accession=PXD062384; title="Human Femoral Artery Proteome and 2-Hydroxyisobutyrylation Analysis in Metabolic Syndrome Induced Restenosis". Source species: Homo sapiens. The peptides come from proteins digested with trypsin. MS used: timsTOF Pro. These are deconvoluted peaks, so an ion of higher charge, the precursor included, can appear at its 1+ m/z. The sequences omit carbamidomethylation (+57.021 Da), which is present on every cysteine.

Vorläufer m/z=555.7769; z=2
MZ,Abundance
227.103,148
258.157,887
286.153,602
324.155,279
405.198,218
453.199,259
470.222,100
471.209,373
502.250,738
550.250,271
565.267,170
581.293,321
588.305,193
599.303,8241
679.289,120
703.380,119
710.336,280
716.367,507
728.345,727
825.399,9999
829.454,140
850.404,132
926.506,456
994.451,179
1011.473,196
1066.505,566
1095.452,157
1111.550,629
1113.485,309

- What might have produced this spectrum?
  VWPEPPEEK
Conf.: high

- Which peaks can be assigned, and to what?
  internal-PE 227.103; a2 258.157; b2 286.153; internal-PEP 324.155; y3 405.198; internal-EPPE 453.199; y4 502.250; internal-PEPPE 550.250; y5-H2O 581.293; y5 599.303; internal-PEPPEE 679.289; y6-H2O 710.336; y6 728.345; y7 825.399; y8-NH3 994.451; y8 1011.473

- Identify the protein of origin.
  Adipocyte enhancer-binding protein 1 (AEBP1, Q8IUX7), residues 269 to 277.